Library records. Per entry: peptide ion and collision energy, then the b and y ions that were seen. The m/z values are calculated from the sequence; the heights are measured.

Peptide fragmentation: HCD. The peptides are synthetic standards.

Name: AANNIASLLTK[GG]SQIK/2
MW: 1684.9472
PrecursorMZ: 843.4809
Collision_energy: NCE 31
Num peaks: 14
143.081 4 b2
147.113 9 y1
260.197 7 y2
371.167 32 b4
475.287 21 y4
484.251 27 b5
555.289 6 b6
717.425 12 y5
818.473 32 y6
931.557 42 y7
1044.641 19 y8
1131.673 49 y9
1202.710 100 y10
1315.794 8 y11

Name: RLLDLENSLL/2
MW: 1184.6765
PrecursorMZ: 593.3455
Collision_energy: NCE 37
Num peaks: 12
132.102 21 y1
245.186 13 y2
270.192 3 b2
370.719 2 b6(2+)
383.277 14 b3
471.256 13 b8(2+)
498.303 81 b4
611.388 63 b5
740.430 100 b6
854.473 56 b7
941.505 72 b8
1054.589 5 b9

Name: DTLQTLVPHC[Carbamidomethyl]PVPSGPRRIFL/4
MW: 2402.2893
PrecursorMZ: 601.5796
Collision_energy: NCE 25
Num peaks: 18
132.102 11 y1
217.082 32 b2
330.166 7 b3
458.225 7 b4
512.614 11 y13(3+)
544.965 68 y14(3+)
559.272 7 b5
577.987 50 y15(3+)
615.682 29 y16(3+)
619.872 14 y11(2+)
649.365 100 y17(3+)
692.051 93 y18(3+)
699.887 7 y12(2+)
729.745 57 y19(3+)
771.425 4 b7
816.943 46 y14(2+)
866.477 4 y15(2+)
973.543 4 y17(2+)

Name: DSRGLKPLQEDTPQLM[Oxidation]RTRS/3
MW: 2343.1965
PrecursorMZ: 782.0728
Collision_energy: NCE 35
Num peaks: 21
260.154 6 y4(2+)
262.151 6 y2
359.167 23 b3
363.199 10 y3
377.714 6 b7(2+)
416.189 6 b4
434.256 6 b8(2+)
498.285 6 b9(2+)
502.769 10 y8(2+)
529.273 16 b5
553.293 100 y9(2+)
562.807 10 b10(2+)
610.806 6 y10(2+)
620.320 13 b11(2+)
657.368 32 b6
670.844 6 b12(2+)
844.425 10 y14(2+)
867.505 3 b8
993.525 3 y17(2+)
1124.606 19 b10
1239.633 42 b11

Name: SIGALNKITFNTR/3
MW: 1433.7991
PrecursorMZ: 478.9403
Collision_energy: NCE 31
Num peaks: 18
175.119 6 y1
201.123 20 b2
258.145 6 b3
276.167 2 y2
329.182 1 b4
390.210 6 y3
440.256 6 y7(2+)
497.277 12 y8(2+)
537.278 14 y4
553.819 11 y9(2+)
589.338 7 y10(2+)
617.849 100 y11(2+)
638.326 58 y5
674.391 2 y12(2+)
684.404 1 b7
751.410 43 y6
879.505 13 y7
993.548 10 y8

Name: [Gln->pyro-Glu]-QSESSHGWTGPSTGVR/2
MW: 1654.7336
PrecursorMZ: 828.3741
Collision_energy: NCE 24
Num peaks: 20
175.119 16 y1
328.114 4 b3
331.209 13 y3
432.257 6 y4
577.789 64 y11(2+)
616.341 27 y6
639.237 61 b6
664.821 26 y13(2+)
673.363 71 y7
696.258 43 b7
729.342 6 y14(2+)
774.410 86 y8
882.338 51 b8
960.490 32 y9
983.385 27 b9
1017.511 100 y10
1040.407 14 b10
1154.570 12 y11
1241.602 5 y12
1481.629 8 b15

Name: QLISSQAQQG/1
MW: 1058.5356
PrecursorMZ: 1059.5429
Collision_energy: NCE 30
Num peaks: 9
204.098 42 y2
242.150 100 b2
332.156 41 y3
355.234 87 b3
442.266 30 b4
529.298 25 b5
657.357 24 b6
728.394 60 b7
856.452 20 b8

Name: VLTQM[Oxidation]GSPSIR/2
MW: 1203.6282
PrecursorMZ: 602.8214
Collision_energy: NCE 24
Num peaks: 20
175.119 8 y1
213.160 30 b2
314.207 9 b3
375.235 2 y3
382.192 4 y7(2+)
442.266 5 b4
446.221 17 y8(2+)
472.288 36 y4
496.745 100 y9(2+)
553.287 20 y10(2+)
559.320 10 y5
589.301 10 b5
616.341 42 y6
646.323 1 b6
733.355 6 b7
763.377 43 y7
891.435 19 y8
992.483 35 y9
1030.524 2 b10
1105.567 2 y10

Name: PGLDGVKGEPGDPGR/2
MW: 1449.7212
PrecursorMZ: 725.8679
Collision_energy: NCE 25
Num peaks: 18
175.119 2 y1
268.166 1 b3
329.193 100 y3
383.193 11 b4
534.775 3 y11(2+)
539.282 5 b6
592.289 2 y12(2+)
598.294 12 y6
648.831 2 y13(2+)
667.377 7 b7
677.341 2 y14(2+)
724.399 1 b8
727.337 1 y7
784.358 11 y8
853.441 13 b9
912.453 9 y9
1068.543 7 y11
1122.543 70 b12

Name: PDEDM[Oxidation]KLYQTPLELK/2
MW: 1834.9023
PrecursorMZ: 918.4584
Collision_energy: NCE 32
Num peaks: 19
147.113 39 y1
213.087 14 b2
260.197 59 y2
342.130 11 b3
389.239 23 y3
457.157 16 b4
502.324 7 y4
599.376 100 y5
604.192 8 b5
619.274 11 b10(2+)
700.424 31 y6
828.483 19 y7
845.371 22 b7
991.546 30 y8
1008.434 28 b8
1104.630 10 y9
1136.493 19 b9
1237.541 42 b10
1576.720 13 b13

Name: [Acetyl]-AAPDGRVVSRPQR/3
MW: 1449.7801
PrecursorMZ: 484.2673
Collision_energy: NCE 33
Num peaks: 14
175.119 100 y1
185.092 67 b2
200.619 6 y3(2+)
278.669 6 y4(2+)
322.185 11 y5(2+)
371.720 11 y6(2+)
400.230 89 y3
421.254 33 y7(2+)
526.286 39 b10(2+)
527.815 61 y9(2+)
585.329 17 y10(2+)
633.855 72 y11(2+)
638.841 33 b12(2+)
669.373 17 y12(2+)

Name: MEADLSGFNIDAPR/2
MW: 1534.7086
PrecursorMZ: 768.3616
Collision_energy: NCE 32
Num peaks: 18
175.119 6 y1
261.090 63 b2
272.172 18 y2
332.127 17 b3
343.209 50 y3
447.154 29 b4
458.236 17 y4
560.238 3 b5
571.320 9 y5
647.271 2 b6
685.363 19 y6
832.431 15 y7
889.453 58 y8
976.485 100 y9
1089.569 29 y10
1204.596 21 y11
1275.633 28 y12
1404.675 3 y13

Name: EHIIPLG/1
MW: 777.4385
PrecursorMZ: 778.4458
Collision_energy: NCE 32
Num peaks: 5
267.109 43 b2
286.176 9 y3
380.193 100 b3
399.260 6 y4
493.277 19 b4